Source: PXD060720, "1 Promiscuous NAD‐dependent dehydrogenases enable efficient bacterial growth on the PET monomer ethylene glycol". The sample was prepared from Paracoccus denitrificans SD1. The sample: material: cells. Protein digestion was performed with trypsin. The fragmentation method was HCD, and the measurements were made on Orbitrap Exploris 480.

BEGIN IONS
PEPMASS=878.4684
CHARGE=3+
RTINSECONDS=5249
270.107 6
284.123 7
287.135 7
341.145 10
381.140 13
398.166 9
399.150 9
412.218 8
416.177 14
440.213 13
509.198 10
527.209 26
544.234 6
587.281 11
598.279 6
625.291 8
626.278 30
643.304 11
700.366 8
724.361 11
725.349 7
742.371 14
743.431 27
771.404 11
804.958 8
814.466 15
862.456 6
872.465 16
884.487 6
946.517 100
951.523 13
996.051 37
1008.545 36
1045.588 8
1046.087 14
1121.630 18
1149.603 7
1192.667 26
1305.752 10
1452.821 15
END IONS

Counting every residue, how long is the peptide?
Its length is 26 residues.

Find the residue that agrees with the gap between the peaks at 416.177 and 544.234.
Subtraction gives 128.057, which matches the residue mass of glutamine (Q) (128.059).

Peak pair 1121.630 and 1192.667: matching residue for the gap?
Gap of 71.037 observed, consistent with residue mass 71.037 for alanine (A).

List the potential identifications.
QGTEQVVPADGVFIAIGHAPASELVK (high, 99%)

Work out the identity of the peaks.
946.517 [y19++], 996.051 [y20++], 1008.545 [y10], 626.278 [b6-NH3], 743.431 [y7], 527.209 [b5-NH3], 1192.667 [y12], 1121.630 [y11], 872.465 [p-H2O+++], 1452.821 [y14], 814.466 [y8], 1046.087 [y21++ 13C], 416.177 [b4], 742.371 [b7], 951.523 [y9], 440.213 [internal PADGV], 587.281 [internal PADGVF], 643.304 [b6], 724.361 [b7-H2O], 1305.752 [y13], 341.145 [internal PADG], 398.166 [b4-H2O], 399.150 [b4-NH3], 1045.588 [y21++], 625.291 [b6-H2O], 804.958 [y16++], 725.349 [b7-NH3], 287.135 [b3], 284.123 [internal PAD], 544.234 [b5], 270.107 [b3-NH3]

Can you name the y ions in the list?
y7, y8, y9, y10, y11, y12, y13, y14, y16, y19, y20 and y21.

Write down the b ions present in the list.
b3, b4, b5, b6 and b7.

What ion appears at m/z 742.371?
The ion b7 accounts for m/z 742.371: the first 7 residues (QGTEQVV), charge 1+.

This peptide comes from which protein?
Thioredoxin reductase (Pden_2208, A1B456), residues 238 to 263.